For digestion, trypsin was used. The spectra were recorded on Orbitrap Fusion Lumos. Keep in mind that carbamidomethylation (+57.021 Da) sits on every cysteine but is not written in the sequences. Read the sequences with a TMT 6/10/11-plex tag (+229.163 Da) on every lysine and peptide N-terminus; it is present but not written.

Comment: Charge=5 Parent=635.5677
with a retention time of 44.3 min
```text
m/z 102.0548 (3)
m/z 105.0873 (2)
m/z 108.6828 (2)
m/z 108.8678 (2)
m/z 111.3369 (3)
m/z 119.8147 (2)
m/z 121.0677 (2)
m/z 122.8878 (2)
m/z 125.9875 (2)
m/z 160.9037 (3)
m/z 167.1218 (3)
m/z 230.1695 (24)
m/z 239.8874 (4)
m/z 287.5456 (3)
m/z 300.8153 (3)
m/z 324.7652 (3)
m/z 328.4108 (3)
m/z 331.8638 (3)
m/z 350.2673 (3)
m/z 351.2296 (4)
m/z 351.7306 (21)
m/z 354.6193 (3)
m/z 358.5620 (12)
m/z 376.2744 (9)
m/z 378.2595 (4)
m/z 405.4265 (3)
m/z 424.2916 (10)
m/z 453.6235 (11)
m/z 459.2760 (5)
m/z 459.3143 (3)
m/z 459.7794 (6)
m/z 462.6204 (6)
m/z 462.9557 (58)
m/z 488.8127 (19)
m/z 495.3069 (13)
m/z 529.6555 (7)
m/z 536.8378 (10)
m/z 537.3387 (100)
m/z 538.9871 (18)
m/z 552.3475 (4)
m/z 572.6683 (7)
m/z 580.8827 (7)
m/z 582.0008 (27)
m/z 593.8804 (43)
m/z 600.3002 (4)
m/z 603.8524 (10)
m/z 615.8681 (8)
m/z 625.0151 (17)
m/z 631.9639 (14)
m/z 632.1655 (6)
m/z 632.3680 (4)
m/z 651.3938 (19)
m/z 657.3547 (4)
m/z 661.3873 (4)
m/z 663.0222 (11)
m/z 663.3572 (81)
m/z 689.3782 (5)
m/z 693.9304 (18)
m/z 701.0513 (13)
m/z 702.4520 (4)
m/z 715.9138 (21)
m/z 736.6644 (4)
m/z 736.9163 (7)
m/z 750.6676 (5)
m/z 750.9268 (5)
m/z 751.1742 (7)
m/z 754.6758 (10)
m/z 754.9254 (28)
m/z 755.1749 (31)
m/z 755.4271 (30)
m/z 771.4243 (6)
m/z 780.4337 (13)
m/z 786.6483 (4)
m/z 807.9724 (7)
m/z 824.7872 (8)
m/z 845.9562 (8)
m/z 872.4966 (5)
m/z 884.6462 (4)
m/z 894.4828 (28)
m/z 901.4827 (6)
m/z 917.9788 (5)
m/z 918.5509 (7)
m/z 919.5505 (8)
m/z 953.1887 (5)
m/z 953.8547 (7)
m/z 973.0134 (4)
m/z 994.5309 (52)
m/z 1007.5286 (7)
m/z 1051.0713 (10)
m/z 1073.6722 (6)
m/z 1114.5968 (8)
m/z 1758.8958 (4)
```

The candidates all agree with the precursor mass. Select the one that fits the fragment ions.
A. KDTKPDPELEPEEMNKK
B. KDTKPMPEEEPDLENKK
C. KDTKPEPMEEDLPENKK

Option C.

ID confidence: 99%
Fragment matches:
y1	376.2744
y3++	424.2916
y4++	488.8127
y5	1073.6722
y5++	537.3387
y5+++	358.5620
y6++	593.8804
y7++	651.3938
y8++	715.9138
y9++	780.4337
y10++	845.9562
y11++	894.4828
y13++	1007.5286
y15+++	824.7872
b2	702.4520
b2++	351.7306
b4++	580.8827
b6++	693.9304
b6+++	462.9557
b7+++	495.3069
b8++	807.9724
b8+++	538.9871
b9++	872.4966
b9+++	582.0008
b10+++	625.0151
b11++	994.5309
b11+++	663.3572
b12++	1051.0713
b12+++	701.0513
y9-H2O++	771.4243
parent-H2O^5	631.9639
parent-NH3^5	632.1655
int TK	459.3143
Imm-E	102.0548
intact tag	230.1695
parent-NH3^5 M+1	632.3680